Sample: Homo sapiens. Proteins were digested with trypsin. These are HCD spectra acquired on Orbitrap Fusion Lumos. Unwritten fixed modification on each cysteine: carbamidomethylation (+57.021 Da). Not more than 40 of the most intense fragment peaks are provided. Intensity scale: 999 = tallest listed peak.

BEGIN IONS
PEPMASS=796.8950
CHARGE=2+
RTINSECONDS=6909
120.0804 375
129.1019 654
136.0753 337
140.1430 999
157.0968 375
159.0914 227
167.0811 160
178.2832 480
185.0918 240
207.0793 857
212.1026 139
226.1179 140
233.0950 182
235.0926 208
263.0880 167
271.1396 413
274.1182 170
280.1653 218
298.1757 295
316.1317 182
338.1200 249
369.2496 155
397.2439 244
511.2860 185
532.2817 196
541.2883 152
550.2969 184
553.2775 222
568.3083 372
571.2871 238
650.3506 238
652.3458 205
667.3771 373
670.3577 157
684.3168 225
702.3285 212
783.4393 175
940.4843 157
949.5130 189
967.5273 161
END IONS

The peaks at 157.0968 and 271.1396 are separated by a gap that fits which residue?
The difference is 114.0428, which corresponds to asparagine (N), residue mass 114.0429.

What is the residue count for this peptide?
The peptide has 15 residues.

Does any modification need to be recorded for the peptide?
None to report.

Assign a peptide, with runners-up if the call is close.
GVNPSLVSWLTTMMG (confident)

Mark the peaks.
a2 (129.1019) | b2 (157.0968) | imm(W) (159.0914) | y2 (207.0793) | b3 (271.1396) | internal PSL-H2O (280.1653) | internal PSL (298.1757) | y3 (338.1200) | internal PSLV (397.2439) | b6-H2O (550.2969) | b6 (568.3083) | b7-NH3 (650.3506) | b7 (667.3771) | internal PSLVSW (670.3577) | b9 (940.4843)

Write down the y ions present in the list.
y2 and y3.

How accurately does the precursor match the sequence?
The theoretical value, m/z 796.8942, yields a relative error of +1.0 ppm.

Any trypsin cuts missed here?
Zero.

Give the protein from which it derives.
Large proline-rich protein BAG6 (BAG6, P46379), residues 905 to 919.